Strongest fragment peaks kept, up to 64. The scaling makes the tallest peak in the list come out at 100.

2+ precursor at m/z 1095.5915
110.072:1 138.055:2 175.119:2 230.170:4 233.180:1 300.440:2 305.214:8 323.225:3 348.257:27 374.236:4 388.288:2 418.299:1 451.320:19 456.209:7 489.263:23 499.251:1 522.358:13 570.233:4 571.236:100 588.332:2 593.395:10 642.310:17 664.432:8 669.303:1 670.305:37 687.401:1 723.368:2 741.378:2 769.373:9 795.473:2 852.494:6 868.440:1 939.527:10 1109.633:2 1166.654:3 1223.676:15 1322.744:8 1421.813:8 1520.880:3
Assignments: [(451.32, "y1 +K[TMTpro]"), (522.36, "y2 +A"), (593.40, "y3 +A"), (664.43, "y4 +A"), (795.47, "y5 +M"), (852.49, "y6 +G"), (939.53, "y7 +S"), (1109.63, "y9 +GI"), (1166.65, "y10 +G"), (1223.68, "y11 +G"), (1322.74, "y12 +V"), (1421.81, "y13 +V"), (1520.88, "y14 +V"), (456.21, "b1 +[TMTpro]-C[Trioxidation]"), (571.24, "b2 +D"), (670.31, "b3 +V"), (769.37, "b4 +V"), (868.44, "b5 +V"), (642.31, "a3"), (741.38, "a4"), (305.21, "tag ion")]
Peptide candidates:
  [TMTpro]-C[Trioxidation]DVVVVGGGISGMAAAK[TMTpro], 90%
Error: +0.1 ppm
Matched intensity: 78%
Backbone bonds with an ion: 15 of 16
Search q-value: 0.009
Source protein: Amine oxidase [flavin-containing] B (MAOB, P27338)
Residues: 5-21
Measured neutral mass: 2189.168 Da

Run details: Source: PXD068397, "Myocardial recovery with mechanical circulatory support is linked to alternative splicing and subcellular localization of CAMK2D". The sample comes from Homo sapiens. The protease used was trypsin. The instrument was Q Exactive HF-X. Peaks come from MaxQuant's processed lists, in which most multiply charged fragments are given as 1+.